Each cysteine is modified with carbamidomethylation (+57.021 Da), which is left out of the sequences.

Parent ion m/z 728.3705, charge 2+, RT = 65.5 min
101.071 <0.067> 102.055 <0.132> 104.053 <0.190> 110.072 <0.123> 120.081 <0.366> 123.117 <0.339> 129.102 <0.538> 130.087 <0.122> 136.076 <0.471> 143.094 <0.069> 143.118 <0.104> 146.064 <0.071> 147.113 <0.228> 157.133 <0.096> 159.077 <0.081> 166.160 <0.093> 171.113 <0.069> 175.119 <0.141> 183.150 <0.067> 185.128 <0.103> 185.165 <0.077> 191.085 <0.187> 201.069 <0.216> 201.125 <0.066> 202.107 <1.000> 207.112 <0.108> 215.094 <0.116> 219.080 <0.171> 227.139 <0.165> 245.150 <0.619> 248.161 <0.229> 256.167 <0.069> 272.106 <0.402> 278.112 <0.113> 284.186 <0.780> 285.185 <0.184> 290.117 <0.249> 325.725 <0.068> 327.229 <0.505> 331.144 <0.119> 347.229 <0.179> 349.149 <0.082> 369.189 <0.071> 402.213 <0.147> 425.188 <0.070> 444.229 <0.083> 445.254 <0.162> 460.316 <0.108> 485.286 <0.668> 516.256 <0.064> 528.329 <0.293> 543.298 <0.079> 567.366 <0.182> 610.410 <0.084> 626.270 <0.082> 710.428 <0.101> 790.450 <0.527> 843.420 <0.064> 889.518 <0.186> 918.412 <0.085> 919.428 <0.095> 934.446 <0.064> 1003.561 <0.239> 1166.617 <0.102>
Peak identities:
104.053: M immonium
129.102: y(1)-H2O
130.087: y(1)-NH3
136.076: Y immonium
147.113: y(1)
191.085: a(2)
201.069: b(2)-H2O
219.080: b(2)
248.161: y(2)
272.106: b(3)-H2O
290.117: b(3)
331.144: int(GCL)
347.229: y(3)
349.149: int(AYN)
444.229: int(GCLI)
460.316: y(4)
790.450: y(7)
889.518: y(8)
1003.561: y(9)
1166.617: y(10)
Proposed sequence: MSAYNVGCLIVTK
Chance of being right: 0.99
Other possibilities: none found
Modified residues: only the fixed ones
Formula: C63H106N16O19S2
Precursor mass error: +0.2 ppm
Matched intensity: 36%
Backbone bonds with an ion: 9 of 12
Protein match: CBS domain-containing protein (Esi_0327_0031, D7FXG6)
Taxon: Ectocarpus siliculosus
Neutral mass: 1454.726 Da
Residues whose order the peaks leave open: M1-S2, G7-L9

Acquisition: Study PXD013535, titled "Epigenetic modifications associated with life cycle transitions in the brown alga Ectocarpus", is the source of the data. Organism of origin: Ectocarpus siliculosus. Sample conditions: strain: Ec32; material: histones from isolated nuclei; extract: acid-extracted histones, SDS-PAGE gel band, protease digest. For digestion, trypsin was used. Note that the data were acquired on Q Exactive HF-X with HCD fragmentation.